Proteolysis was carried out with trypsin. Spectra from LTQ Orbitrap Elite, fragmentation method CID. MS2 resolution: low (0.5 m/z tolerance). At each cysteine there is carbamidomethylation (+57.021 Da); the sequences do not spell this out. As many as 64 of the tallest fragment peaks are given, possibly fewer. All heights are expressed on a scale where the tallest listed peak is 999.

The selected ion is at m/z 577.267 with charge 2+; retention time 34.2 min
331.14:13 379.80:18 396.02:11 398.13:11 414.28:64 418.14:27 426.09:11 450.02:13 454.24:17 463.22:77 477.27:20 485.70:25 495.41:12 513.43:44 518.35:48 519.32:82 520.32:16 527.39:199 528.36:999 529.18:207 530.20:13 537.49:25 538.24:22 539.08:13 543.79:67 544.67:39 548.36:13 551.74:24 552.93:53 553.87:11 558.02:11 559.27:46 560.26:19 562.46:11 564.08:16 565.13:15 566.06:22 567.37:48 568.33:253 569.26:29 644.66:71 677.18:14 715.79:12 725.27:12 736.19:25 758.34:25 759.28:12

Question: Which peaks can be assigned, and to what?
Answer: 418.14 y4, 463.22 y8++, 528.36 p-H3PO4++, 568.33 p-H2O++, 725.27 b7-H3PO4, 736.19 b6, 758.34 y7, 759.28 y7 13C

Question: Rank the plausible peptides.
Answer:
1. LDS[Phospho]PSRSPSK [0.98]

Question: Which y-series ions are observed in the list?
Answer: y4, y7 and y8.

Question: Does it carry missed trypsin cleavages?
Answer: 1 missed: after R6.

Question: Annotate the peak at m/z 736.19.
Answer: m/z: 736.19 | Ion: b6 | Description: the first 6 residues (LDSPSR), charge 1+